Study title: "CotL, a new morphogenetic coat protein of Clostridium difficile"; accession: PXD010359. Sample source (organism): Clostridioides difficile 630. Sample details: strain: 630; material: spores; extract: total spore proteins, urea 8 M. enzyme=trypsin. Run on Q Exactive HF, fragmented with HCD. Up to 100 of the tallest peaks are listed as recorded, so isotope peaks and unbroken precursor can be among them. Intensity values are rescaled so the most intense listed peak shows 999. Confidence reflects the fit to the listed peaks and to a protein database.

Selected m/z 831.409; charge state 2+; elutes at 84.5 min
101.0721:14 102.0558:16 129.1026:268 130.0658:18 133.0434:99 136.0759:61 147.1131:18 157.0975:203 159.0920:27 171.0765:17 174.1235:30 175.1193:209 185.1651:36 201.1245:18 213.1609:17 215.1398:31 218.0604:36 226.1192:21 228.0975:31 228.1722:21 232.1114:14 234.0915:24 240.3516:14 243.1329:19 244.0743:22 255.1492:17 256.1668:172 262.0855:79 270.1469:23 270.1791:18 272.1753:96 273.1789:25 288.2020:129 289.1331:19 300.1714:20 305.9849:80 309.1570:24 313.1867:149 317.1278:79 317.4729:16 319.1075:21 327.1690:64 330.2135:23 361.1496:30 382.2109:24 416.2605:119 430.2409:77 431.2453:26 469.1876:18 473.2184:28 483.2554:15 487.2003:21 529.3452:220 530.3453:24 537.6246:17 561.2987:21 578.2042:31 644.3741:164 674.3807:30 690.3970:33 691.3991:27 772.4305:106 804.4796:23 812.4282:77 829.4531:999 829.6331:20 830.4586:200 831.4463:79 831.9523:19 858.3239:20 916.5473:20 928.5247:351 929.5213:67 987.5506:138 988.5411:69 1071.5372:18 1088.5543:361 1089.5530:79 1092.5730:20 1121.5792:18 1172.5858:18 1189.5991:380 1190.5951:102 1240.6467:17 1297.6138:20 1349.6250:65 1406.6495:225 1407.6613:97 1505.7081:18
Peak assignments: y1 +R 175.1193, y2 +L 288.2020, y3 +Q 416.2605, y4 +L 529.3452, y5 +D 644.3741, y6 +Q 772.4305, y7 +G 829.4531, y8 +V 928.5247, y9 +C(cam) 1088.5543, y10 +T 1189.5991, y11 +C(cam) 1349.6250, y12 +G 1406.6495, y13 +V 1505.7081, b1 +(carb)-L 157.0975, b2 +V 256.1668, b3 +G 313.1867, b4 +C(cam) 473.2184, y7-NH3 812.4282, y9-NH3 1071.5372, y10-NH3 1172.5858, a1 129.1026, a2 228.1722, internal GC(cam) 218.0604, internal C(cam)T-CO 234.0915, internal C(cam)T-H2O 244.0743, internal C(cam)T 262.0855, internal VGC(cam) 317.1278, internal GC(cam)T 319.1075, imm(Q) 101.0721, imm(C(cam)) 133.0434, y4 isotope 530.3453, y7 isotope 830.4586, y8 isotope 929.5213, y9 isotope 1089.5530, y10 isotope 1190.5951, y12 isotope 1407.6613
Interpretation: (carb)-LVGC(cam)TC(cam)VGQDLQLR
Confidence: 90%
Molecular formula: C67H116N22O23S2
Theoretical neutral mass: 1660.8025 Da
Bonds covered: 13 of 13
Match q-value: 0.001
From protein: Carbon monoxide dehydrogenase (cooS, Q18CR1)
Protein positions: 286-299
Protein's organism: Clostridioides difficile
Observed mass: 1660.803 Da